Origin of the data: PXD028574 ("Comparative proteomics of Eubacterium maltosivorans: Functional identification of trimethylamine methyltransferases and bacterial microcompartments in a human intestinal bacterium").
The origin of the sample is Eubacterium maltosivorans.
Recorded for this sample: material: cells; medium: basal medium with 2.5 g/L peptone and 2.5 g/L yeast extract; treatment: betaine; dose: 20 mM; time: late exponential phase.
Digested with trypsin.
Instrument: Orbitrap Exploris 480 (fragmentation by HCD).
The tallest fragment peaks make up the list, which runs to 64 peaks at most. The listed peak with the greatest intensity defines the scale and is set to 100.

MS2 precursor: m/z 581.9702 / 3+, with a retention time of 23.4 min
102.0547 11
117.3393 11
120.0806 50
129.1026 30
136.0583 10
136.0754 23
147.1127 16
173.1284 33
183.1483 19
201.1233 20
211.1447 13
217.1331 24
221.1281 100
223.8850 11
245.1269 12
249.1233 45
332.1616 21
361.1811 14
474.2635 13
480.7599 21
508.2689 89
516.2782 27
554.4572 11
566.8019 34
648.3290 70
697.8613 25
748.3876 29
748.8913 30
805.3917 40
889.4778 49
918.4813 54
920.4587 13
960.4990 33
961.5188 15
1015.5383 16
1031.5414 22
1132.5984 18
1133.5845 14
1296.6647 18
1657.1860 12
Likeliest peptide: TFTVYTAAGETKIGER [0.99]
Modifications: none
Molecular formula: C77H122N20O26
Calculated mass: 1742.8839 Da
Mass error: +2.8 ppm
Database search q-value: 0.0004
Protein: Trimethylamine methyltransferase (CPZ25_013865, A0A4P9C9U6)
Location: 73-88
Species: Eubacterium maltosivorans
Neutral mass: 1742.889 Da
Assignments: a2 at 221.1281 | y12^2+ at 648.3290 | imm. F at 120.0806 | y8 at 889.4778 | b2 at 249.1233 | y11^2+ at 566.8019 | int. TV-CO at 173.1284 | y9 at 960.4990 | y14^2+ isotope at 748.8913 | y14^2+ at 748.3876 | y10^2+ at 516.2782 | y13^2+ at 697.8613 | imm. Y at 136.0754 | y10 at 1031.5414 | y9^2+ at 480.7599 | b3-H2O at 332.1616 | int. TV at 201.1233 | y11 at 1132.5984 | y3 at 361.1811 | y4 at 474.2635 | imm. E at 102.0547